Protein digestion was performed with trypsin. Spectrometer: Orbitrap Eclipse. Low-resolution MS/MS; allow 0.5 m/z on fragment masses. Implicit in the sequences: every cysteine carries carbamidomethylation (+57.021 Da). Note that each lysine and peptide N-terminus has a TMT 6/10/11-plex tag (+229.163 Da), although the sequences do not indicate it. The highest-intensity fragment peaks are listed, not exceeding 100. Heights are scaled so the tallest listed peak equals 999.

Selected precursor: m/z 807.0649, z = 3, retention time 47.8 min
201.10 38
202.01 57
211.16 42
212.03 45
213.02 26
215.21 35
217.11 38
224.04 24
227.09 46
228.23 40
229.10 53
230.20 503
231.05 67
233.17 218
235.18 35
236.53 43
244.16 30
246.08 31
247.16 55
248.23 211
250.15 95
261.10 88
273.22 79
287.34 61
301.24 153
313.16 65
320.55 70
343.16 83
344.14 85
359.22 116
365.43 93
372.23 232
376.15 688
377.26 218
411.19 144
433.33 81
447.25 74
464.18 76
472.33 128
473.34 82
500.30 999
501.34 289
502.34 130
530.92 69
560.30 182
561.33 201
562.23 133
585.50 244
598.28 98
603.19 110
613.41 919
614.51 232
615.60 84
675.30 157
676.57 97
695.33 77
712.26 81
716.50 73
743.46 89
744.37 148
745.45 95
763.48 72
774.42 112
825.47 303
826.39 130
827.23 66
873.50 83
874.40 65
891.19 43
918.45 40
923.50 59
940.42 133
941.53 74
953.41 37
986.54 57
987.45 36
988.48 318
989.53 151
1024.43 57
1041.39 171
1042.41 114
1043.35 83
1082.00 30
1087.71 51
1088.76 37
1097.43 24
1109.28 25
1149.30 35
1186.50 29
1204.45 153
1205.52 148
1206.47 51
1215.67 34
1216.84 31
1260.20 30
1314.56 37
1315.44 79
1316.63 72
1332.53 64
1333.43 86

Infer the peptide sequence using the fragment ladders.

With m/z 807.0649 and charge 3+, the precursor has a neutral mass of 2418.173 Da.

The y series goes from the C-terminus, and its starting value is water plus a proton (19.018):
y? 598.28: +579.26 = a gap of unknown composition
y? 712.26: +113.98 = N
y? 825.47: +113.21 = L/I
y? 940.42: +114.95 = D
y? 1041.39: +100.97 = T
y? 1204.45: +163.06 = Y
y? 1332.53: +128.08 = Q
The gap from the last y ion to the whole peptide (MH+) is 1086.65, which corresponds to a gap of unknown composition

Stepping through the b ions from the N-terminus, beginning from a proton (1.007):
b1 301.24: +300.23 = A with the terminal +229.16
b2 372.23: +70.99 = A
b3 500.30: +128.07 = Q
b4 613.41: +113.11 = L/I
b6 873.50: +260.09 = perhaps E + M, or F + L/I, or L/I + M(+15.99), or P + Y (order unknown)
b7 988.48: +114.98 = D
b8 1087.71: +99.23 = V
b9 1215.67: +127.96 = Q

What the steps support is AAQL[260.09 Da]DVQYTDLN[579.26 Da]; they leave the rest open. Read L as L or I.

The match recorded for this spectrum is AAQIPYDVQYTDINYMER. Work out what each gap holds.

- PY: calculated 260.116, observed 260.09
- YMER: calculated 579.248, observed 579.26
The whole peptide comes to 2418.173 Da, against 2418.173 measured.

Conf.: high, 99%
Fragment matches:
500.30  b3+
613.41  b4+
988.48  b7+
825.47  y6+
501.34  b3+ isotope
614.51  b4+ isotope
372.23  b2+
1041.39  y8+
301.24  b1+
1204.45  y9+
989.53  b7+ isotope
940.42  y7+
826.39  y6+ isotope
472.33  a3+
1042.41  y8+ isotope
603.19  y9++
598.28  y4+
873.50  b6+
712.26  y5+
273.22  a1+
941.53  y7+ isotope
716.50  y11++
1332.53  y10+
1087.71  b8+
1314.56  y10-H2O+
1088.76  b8+ isotope
1215.67  b9+
1216.84  b9+ isotope
1186.50  y9-H2O+